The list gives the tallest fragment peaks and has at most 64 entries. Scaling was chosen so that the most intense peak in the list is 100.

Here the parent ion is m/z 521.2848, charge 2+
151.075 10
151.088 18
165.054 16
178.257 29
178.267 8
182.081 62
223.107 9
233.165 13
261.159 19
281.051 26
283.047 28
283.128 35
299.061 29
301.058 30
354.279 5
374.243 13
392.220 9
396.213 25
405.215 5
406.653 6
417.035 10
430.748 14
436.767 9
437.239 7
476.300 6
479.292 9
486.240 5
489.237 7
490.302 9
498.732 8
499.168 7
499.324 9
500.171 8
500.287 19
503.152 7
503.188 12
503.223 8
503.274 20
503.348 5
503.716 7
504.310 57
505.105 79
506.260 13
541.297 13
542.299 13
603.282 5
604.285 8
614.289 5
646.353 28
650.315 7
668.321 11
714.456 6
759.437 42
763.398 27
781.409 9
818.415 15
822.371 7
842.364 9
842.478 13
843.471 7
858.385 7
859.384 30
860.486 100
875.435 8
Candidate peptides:
#1 FILGSQLTY | 99%
Modified residues: none
Molecular formula: C50H76N10O14
Monoisotopic mass: 1040.5542 Da
Explained intensity: 39%
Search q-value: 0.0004
Observed mass: 1040.555 Da
Residues the ladder does not order: F1-I2, G4-Q6
Annotation: 182.081: y1; 283.128: y2; 396.213: y3; 668.321: y6; 781.409: y7; 261.159: b2; 374.243: b3; 646.353: b6; 759.437: b7; 860.486: b8; 506.260: y4-H2O; 650.315: y6-H2O; 763.398: y7-H2O; 500.287: b5-H2O; 842.478: b8-H2O; 233.165: a2

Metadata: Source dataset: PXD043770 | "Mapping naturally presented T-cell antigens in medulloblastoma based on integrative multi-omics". Sample source (organism): Homo sapiens. Protease treatment was omitted before the peptides were measured. Mass spectrometer: Orbitrap Fusion Lumos. Fragmentation method: CID.